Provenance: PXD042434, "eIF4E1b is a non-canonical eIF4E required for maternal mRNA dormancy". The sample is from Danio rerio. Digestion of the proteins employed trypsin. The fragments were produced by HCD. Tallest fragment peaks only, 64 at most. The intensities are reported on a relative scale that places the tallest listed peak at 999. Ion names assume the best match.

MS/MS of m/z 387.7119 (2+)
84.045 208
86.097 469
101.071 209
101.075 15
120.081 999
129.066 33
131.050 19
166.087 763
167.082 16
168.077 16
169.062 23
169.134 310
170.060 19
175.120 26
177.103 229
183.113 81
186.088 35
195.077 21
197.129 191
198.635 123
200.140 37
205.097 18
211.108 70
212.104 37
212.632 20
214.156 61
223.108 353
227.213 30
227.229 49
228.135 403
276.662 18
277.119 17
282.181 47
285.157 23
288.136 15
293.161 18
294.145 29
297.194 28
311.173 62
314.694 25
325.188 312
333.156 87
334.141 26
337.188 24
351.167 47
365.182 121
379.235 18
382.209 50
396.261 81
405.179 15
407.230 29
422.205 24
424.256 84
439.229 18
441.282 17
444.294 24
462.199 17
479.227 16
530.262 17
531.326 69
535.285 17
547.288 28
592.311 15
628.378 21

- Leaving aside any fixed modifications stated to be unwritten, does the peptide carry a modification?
  None to report.

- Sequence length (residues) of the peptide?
  Residue count: 7.

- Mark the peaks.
  166.087 is y1 +F; 223.108 is y2 +G; 351.167 is y3 +Q; 547.288 is y5 +PV; 228.135 is b2 +IN; 325.188 is b3 +P; 424.256 is b4 +V; 205.097 is y2-18; 333.156 is y3-18; 334.141 is y3-17; 530.262 is y5-17; 211.108 is b2-17; 407.230 is b4-17; 535.285 is b5-17; 592.311 is b6-17; 200.140 is a2; 297.194 is a3; 396.261 is a4; 169.134 is internal-PV-28; 186.088 is internal-QG; 197.129 is internal-PV; 212.104 is internal-NP; 285.157 is internal-VQG; 311.173 is internal-NPV; 382.209 is internal-PVQG; 439.229 is internal-NPVQ; 84.045 is Q-17 immonium; 86.097 is L/I immonium; 101.071 is Q immonium; 120.081 is F immonium

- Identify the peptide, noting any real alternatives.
  INPVQGF
Certainty: 95%
Alternatives: n/a

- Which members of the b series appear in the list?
  b2, b3 and b4.

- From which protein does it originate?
  Cytochrome c oxidase subunit 4 (cox4i2, Q6PBL1), residues 159 to 165 (shared; other genes: 1).

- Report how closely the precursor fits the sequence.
  Theory gives m/z 387.7109; the error is then +2.7 ppm.